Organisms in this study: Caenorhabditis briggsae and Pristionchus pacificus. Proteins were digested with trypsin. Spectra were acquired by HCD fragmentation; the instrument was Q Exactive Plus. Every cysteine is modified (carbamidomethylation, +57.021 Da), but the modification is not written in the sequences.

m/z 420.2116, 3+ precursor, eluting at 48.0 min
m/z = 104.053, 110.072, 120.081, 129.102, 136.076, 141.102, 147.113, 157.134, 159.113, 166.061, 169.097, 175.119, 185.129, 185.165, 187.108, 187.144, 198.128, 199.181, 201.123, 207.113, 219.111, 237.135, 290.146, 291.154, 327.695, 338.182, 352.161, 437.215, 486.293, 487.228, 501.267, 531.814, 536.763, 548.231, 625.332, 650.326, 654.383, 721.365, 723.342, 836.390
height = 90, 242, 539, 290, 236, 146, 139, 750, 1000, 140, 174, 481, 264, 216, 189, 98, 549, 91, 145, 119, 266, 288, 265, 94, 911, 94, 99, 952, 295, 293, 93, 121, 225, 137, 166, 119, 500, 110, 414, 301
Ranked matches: {"SVVHDAGGVFDR": 0.99}
Modifications: none; Error: +2.2 ppm; Matched intensity: 51%; Backbone bonds with an ion: 9 of 11
Marked peaks: 110.072 -> Imm-H, 120.081 -> Imm-F, 159.113 -> a2, 169.097 -> b2-H2O, 175.119 -> y1, 187.108 -> b2, 219.111 -> y3(2+), 237.135 -> int(VH), 290.146 -> y2, 352.161 -> int(VHD), 437.215 -> y3, 487.228 -> y9(2+), 536.763 -> y10(2+), 650.326 -> y6, 721.365 -> y7, 723.342 -> b8, 836.390 -> y8